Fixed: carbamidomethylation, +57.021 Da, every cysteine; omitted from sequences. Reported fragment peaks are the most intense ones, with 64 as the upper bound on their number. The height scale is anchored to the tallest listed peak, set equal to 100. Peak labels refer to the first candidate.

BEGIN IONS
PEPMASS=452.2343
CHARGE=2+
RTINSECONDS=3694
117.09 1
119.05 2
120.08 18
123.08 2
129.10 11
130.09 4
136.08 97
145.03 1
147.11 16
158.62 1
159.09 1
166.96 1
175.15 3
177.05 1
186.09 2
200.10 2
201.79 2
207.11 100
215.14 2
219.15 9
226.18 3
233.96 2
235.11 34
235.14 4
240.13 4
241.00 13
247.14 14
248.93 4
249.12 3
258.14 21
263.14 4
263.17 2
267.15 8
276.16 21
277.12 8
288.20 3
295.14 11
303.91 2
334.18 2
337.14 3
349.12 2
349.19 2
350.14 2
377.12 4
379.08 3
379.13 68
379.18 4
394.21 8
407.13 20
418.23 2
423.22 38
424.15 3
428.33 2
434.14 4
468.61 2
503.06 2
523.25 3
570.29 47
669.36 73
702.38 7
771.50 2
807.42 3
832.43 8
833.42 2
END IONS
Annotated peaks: immonium F (120.08), y1-H2O (129.10), y1-NH3 (130.09), immonium Y (136.08), y1 (147.11), a2 (207.11), int VF-CO (219.15), b2 (235.11), int YV-CO (235.14), int VF (247.14), int FE-CO (249.12), y2-H2O (258.14), int YV (263.14), int FF-CO (267.15), y2 (276.16), int FE (277.12), int FF (295.14), b3 (334.18), int VFF (394.21), y3 (423.22), int VFFE (523.25), y4 (570.29), y5 (669.36), y6 (832.43)
Plausible peptides:
#1 AYVFFEK | 99%
Precursor error: +0.3 ppm | Explained intensity: 75% | Protein: Tribbles homolog 1 (TRIB1, Q96RU8) | Neutral mass: 902.454 Da

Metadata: The sample was obtained from Homo sapiens. Protein cleavage by trypsin. Acquired with HCD fragmentation.